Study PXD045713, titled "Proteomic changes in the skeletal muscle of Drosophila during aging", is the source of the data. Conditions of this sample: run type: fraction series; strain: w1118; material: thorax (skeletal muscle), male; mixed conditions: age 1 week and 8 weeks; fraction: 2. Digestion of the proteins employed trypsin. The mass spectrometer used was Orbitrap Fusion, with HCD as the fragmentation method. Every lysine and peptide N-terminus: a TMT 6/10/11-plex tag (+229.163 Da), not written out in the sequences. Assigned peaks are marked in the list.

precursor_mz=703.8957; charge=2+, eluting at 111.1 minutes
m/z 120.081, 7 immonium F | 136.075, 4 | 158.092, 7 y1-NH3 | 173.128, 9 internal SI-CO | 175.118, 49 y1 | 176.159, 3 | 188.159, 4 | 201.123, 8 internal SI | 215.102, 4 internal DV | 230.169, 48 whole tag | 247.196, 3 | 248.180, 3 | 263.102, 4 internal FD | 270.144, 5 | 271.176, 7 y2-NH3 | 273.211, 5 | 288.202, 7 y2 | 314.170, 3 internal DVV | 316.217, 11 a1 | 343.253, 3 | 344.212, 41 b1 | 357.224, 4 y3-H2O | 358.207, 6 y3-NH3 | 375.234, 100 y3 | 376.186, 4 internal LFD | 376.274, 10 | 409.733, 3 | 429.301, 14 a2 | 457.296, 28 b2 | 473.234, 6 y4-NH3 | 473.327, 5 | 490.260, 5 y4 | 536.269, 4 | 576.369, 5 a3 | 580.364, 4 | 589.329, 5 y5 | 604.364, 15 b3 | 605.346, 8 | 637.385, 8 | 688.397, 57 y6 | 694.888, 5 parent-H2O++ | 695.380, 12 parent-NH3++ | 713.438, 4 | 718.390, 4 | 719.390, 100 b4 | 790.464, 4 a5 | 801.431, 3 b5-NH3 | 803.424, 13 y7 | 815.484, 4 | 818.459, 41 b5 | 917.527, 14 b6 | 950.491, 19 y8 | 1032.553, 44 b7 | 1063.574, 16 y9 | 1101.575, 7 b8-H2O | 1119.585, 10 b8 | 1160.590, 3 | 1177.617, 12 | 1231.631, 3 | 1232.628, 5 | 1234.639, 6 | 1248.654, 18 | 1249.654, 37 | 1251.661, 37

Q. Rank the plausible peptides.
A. NLFDVVDSIR
Estimated probability: 99%

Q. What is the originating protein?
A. Focal adhesion kinase, isoform D (Fak, B7YZL9), residues 1364 to 1373 (shared; other genes: 1).